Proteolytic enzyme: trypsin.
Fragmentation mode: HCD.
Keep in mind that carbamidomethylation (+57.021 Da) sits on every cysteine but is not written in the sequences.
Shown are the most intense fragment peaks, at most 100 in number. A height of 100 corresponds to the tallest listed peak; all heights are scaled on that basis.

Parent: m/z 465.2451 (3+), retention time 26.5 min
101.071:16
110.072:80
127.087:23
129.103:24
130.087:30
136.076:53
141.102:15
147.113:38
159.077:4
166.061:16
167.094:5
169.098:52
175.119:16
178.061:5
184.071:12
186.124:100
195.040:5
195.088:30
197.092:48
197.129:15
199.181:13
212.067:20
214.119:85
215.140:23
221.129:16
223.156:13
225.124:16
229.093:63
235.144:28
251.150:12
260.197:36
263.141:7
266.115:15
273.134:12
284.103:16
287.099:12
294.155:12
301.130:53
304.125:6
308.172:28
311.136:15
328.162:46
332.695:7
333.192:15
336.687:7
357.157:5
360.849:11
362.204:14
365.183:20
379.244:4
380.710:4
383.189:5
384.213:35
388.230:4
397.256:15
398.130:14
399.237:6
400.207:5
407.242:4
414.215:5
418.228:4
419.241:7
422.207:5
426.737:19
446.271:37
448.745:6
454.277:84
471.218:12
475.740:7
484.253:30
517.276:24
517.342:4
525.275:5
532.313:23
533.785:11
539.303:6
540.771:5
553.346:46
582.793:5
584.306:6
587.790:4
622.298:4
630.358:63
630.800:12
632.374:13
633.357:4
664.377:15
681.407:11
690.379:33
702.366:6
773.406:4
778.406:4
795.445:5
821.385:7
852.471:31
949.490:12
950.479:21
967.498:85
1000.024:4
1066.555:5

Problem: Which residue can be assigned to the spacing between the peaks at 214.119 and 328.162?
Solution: Gap: 114.043 | Match: asparagine (N) | Residue mass: 114.043

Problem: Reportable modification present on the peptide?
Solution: Yes: deamidation on N5.

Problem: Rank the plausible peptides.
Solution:
1) VNNVN[Deamidated]GNQVGHLK, probability 99%

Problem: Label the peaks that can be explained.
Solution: 147.11 [y(1)], 260.20 [y(2)], 397.26 [y(3)], 454.28 [y(4)], 553.35 [y(5)], 681.41 [y(6)], 795.45 [y(7)], 852.47 [y(8)], 426.74 [y(8)++], 967.50 [y(9)], 484.25 [y(9)++], 1066.56 [y(10)], 533.79 [y(10)++], 214.12 [b(2)], 328.16 [b(3)], 129.10 [y(1)-H2O], 130.09 [y(1)-NH3], 379.24 [y(3)-H2O], 664.38 [y(6)-NH3], 332.70 [y(6)-NH3++], 418.23 [y(8)-NH3++], 950.48 [y(9)-NH3], 475.74 [y(9)-NH3++], 525.28 [y(10)-NH3++], 197.09 [b(2)-NH3], 311.14 [b(3)-NH3], 186.12 [a(2)], 167.09 [int GH-CO], 195.09 [int GH], 223.16 [int HL-CO], 229.09 [int NN], 251.15 [int HL], 287.10 [int N[Deamidated]GN], 294.16 [int VGH], 308.17 [int GHL], 407.24 [int VGHL], 101.07 [imm(Q)], 110.07 [imm(H)]

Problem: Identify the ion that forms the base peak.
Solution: m/z 186.124, ion a(2), the first 2 residues (VN), charge 1+, minus CO.

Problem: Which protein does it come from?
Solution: Helicase-like transcription factor (HLTF, Q14527), residues 100 to 112.